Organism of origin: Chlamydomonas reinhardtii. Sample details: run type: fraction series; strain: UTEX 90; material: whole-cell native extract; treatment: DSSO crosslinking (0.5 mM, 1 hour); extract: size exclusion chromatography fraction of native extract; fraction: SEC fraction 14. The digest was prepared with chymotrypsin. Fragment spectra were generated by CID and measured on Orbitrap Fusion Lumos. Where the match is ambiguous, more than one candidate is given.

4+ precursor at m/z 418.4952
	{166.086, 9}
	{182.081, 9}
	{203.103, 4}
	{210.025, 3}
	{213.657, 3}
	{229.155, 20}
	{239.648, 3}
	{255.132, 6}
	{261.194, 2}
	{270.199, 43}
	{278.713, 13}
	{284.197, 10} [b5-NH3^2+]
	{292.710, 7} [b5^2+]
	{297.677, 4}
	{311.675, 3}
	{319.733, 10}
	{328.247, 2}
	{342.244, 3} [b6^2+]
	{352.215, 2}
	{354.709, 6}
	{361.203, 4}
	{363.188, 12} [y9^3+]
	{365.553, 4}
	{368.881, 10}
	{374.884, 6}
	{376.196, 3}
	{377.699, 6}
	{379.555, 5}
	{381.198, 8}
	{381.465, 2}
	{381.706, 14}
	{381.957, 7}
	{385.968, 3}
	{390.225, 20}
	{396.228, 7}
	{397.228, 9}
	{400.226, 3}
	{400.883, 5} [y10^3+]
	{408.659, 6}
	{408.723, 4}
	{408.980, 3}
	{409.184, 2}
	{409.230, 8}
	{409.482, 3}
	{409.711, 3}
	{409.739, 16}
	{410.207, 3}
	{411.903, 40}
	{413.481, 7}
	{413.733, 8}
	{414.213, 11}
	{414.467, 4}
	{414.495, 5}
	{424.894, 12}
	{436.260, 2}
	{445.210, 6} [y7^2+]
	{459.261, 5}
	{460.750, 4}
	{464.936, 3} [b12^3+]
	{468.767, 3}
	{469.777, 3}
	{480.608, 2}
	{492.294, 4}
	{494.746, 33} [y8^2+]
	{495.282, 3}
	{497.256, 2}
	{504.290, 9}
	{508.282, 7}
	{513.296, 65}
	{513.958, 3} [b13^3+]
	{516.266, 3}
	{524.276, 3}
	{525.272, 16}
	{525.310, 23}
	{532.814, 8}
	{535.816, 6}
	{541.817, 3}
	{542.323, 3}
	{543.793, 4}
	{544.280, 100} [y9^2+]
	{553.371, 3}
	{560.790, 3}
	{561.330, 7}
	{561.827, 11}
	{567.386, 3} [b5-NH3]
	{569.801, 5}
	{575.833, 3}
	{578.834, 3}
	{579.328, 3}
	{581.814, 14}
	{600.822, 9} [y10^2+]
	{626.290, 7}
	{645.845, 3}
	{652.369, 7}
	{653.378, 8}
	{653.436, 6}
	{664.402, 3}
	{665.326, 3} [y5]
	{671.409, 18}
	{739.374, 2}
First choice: KKTLIVVSHDRDFL
Conf.: 99%
Modifications: none
Mass error: +0.1 ppm
Cleavages seen: 7 of 13
Protein match: ABC transporter domain-containing protein (CHLRE_01g034950v5, A0A2K3E754)
Taxon: Chlamydomonas reinhardtii
Neutral mass: 1669.952 Da